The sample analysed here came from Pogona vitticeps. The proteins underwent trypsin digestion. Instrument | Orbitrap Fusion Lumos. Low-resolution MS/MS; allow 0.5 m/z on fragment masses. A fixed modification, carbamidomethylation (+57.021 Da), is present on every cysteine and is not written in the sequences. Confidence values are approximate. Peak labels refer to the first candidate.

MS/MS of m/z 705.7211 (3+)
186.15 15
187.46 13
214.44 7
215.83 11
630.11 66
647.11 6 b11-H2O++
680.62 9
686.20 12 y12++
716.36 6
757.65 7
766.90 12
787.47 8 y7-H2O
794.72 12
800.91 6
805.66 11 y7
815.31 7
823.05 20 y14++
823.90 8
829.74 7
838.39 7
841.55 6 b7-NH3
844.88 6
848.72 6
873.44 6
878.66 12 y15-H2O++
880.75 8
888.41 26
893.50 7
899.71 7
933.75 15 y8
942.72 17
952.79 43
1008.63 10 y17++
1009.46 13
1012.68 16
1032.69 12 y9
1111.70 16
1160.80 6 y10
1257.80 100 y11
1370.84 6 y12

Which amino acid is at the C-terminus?
K = lysine.

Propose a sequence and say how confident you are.
  VLEENCIPQVKDIIFAVK, probability 0.99